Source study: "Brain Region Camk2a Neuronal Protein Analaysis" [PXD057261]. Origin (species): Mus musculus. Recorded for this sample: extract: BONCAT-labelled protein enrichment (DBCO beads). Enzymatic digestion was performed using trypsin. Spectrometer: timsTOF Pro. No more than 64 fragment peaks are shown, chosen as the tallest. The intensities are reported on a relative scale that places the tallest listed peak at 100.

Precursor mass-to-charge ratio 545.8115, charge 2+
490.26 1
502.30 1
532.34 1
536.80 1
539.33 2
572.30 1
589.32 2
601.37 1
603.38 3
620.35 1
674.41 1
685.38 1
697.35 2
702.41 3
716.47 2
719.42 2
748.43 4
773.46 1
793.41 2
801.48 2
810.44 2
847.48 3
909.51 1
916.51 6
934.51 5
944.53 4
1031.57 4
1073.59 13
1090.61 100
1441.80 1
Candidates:
  RWFVLVDR (confidence 0.99)
PTMs: none
Formula: C52H79N15O11
Error: +0.1 ppm
Intensity explained: 74%
Backbone bonds with an ion: 7 of 7
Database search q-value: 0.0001
Source protein: Pleckstrin homology domain-containing family A member 6 (Plekha6, Q7TQG1)
Location: 80-87
Taxon: Mus musculus
Observed mass: 1089.608 Da
Residues whose order the peaks leave open: none
Interpreted peaks: 490.26 b3 | 502.30 y4 | 536.80 parent-H2O++ | 572.30 b4-NH3 | 589.32 b4 | 601.37 y5 | 674.41 a5 | 685.38 b5-NH3 | 702.41 b5 | 748.43 y6 | 801.48 b6 | 916.51 b7 | 934.51 y7 | 1090.61 parent